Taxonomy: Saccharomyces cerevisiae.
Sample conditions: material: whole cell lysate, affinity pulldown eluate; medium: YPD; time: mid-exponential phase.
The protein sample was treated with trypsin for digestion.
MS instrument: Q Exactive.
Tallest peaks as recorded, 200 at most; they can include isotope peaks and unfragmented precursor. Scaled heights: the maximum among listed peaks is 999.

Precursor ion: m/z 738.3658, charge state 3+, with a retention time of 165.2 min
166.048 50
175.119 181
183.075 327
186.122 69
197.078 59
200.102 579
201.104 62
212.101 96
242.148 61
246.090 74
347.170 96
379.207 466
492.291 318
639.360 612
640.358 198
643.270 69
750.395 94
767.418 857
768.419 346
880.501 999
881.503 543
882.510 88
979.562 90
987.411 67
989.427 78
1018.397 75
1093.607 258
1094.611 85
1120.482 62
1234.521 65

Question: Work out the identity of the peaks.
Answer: y1 175.119 | b2-NH3 183.075 | b2 200.102 | b2 M+1 201.104 | int(PN) 212.101 | int(LQ) 242.148 | int(NM) 246.090 | b3 347.170 | y3 379.207 | y4 492.291 | y5 639.360 | y5 M+1 640.358 | int(PNTSEN) 643.270 | y6-NH3 750.395 | y6 767.418 | y6 M+1 768.419 | y7 880.501 | y7 M+1 881.503 | y7 M+2 882.510 | y8 979.562 | b9 989.427 | y9 1093.607 | y9 M+1 1094.611 | b11 1234.521

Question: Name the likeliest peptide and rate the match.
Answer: AQFPNTSENMNVLQFLGFR
Confidence: very high
Close rivals: none close

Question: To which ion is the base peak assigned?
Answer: The peak at m/z 880.501 belongs to y7, i.e. the last 7 residues (LQFLGFR), charge 1+.

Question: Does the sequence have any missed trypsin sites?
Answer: Count: 0.

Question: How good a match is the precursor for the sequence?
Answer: Against the calculated m/z of 738.3651, the error is +0.9 ppm.